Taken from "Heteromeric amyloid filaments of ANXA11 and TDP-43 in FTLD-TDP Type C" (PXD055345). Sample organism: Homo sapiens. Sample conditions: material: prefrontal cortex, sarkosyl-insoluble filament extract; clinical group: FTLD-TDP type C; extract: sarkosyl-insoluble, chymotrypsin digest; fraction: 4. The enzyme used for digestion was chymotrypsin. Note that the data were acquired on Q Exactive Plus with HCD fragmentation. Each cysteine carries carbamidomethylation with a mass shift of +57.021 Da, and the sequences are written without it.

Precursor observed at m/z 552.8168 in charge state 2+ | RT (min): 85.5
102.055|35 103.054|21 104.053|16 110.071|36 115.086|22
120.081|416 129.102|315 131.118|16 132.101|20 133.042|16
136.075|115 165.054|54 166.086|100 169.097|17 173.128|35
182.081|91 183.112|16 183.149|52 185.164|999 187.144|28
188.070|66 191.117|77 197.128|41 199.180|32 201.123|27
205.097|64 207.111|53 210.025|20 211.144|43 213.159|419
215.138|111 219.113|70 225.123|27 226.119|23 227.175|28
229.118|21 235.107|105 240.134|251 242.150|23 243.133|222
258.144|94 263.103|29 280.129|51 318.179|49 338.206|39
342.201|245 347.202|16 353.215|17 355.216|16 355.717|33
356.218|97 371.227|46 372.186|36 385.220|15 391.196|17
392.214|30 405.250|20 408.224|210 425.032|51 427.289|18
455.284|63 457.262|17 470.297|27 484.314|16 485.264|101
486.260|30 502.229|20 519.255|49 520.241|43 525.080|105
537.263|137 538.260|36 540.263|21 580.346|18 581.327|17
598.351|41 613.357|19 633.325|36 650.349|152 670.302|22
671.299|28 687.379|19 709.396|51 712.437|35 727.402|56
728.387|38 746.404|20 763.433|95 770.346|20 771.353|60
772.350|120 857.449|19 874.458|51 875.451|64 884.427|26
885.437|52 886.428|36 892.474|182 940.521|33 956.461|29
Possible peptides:
1. VIEIIEKNF: 99%
Modified residues: none; Calculated mass: 1103.6227 Da; Backbone bonds with an ion: 7 of 8; Taxon: Homo sapiens; Measured neutral mass: 1103.619 Da; Specificity: one end was not made by the enzyme; Order not fixed by the main ion series: V1-I2
Ion assignments:
- a2, 185.16
- b2, 213.16
- immonium F, 120.08
- int EK-H2O, 240.13
- b3, 342.20
- int IE, 243.13
- y3, 408.22
- y7, 892.47
- y5, 650.35
- y4, 537.26
- int IE-CO, 215.14
- y1, 166.09
- int IEI, 356.22
- y6, 763.43
- int EK, 258.14
- y7-NH3, 875.45
- b4, 455.28
- y7-H2O, 874.46
- y2, 280.13
- y4-H2O, 519.26
- int IEK, 371.23
- y4-NH3, 520.24
- int IEI-H2O, 338.21
- y5-NH3, 633.33
- int EKN, 372.19
- immonium E, 102.06
- int II-CO, 199.18
- y2-NH3, 263.10
- int II, 227.18
- int IE-H2O, 225.12
- y6-NH3, 746.40
- a4, 427.29
- int IEK-H2O, 353.22
- y3-NH3, 391.20
- int IIEK, 484.31